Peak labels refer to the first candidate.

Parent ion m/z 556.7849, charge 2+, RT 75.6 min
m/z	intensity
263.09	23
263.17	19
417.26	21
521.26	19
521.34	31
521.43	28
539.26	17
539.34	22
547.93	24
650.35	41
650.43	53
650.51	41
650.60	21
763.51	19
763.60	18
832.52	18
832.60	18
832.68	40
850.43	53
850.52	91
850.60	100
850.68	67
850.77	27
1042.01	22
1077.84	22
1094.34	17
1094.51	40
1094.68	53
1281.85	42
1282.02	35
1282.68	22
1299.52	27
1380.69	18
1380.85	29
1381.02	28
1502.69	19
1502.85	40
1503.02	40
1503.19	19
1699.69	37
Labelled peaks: y4 (521.34); y5 (650.43); y6 (763.51); y7 (850.60); b2 (263.09); y7-H2O (832.52); p-H2O²⁺ (547.93)
First choice: FDSLEFLNK, 90%
PTMs: none
Monoisotopic mass: 1111.5550 Da
Explained intensity: 20%
Bond coverage: 4 of 8
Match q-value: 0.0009
From protein: Membrane protein (TS59_0412, A0AAE2EI88)
Position in protein: 212-220
Neutral mass: 1111.555 Da
Residues whose order the peaks leave open: F1-D2, F6-K9

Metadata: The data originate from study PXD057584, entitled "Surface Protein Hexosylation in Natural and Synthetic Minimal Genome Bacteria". Organisms in this study: Mycoplasmoides genitalium G37 and Mycoplasma mycoides subsp. capri str. GM12. Proteolytic enzyme: trypsin. The data come from LTQ Orbitrap Velos Pro. Fragments were measured at unit resolution, so match them within 0.5 m/z.